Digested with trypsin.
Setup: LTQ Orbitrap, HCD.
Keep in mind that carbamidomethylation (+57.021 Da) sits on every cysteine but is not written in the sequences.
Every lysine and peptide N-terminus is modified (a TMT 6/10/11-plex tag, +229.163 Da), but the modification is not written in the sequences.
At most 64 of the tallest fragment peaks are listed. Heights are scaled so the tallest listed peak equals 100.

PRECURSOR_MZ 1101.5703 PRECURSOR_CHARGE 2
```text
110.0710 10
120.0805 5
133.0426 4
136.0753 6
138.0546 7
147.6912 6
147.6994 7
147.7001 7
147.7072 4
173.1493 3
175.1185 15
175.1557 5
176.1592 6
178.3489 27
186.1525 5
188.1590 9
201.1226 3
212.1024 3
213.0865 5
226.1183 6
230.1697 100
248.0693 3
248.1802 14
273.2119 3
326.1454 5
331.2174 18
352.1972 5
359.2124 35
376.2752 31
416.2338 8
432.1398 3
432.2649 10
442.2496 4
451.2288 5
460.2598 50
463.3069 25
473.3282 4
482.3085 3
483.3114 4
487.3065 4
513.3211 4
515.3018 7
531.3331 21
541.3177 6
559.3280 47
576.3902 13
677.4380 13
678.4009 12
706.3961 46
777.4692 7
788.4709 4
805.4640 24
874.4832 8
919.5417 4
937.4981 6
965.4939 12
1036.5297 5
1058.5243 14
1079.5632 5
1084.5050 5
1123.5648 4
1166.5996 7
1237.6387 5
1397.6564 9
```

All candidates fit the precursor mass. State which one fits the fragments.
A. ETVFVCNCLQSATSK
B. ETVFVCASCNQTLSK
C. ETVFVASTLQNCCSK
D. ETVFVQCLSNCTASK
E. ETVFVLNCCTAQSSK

Candidate B, ETVFVCASCNQTLSK. The b and y ion matches total 10 for A, 16 for B, 8 for C, 8 for D and 9 for E.

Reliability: 0.99
Fragment matches: tag ion at 230.1697 | b2 at 460.2598 | b3 at 559.3280 | b4 at 706.3961 | b1 at 359.2124 | y1 at 376.2752 | y2 at 463.3069 | b5 at 805.4640 | a3 at 531.3331 | a1 at 331.2174 | y4 at 677.4380 | y3 at 576.3902 | b6 at 965.4939 | a4 at 678.4009 | a2 at 432.2649 | y8 at 1166.5996 | a5 at 777.4692 | b3-H2O at 541.3177 | a6 at 937.4981 | b7 at 1036.5297 | y7 at 1079.5632 | immonium F at 120.0805 | y9 at 1237.6387 | b8 at 1123.5648 | y5-NH3 at 788.4709 | immonium C(cam) at 133.0426 | b2-H2O at 442.2496 | y6 at 919.5417 | SC internal at 248.0693 | TV internal at 201.1226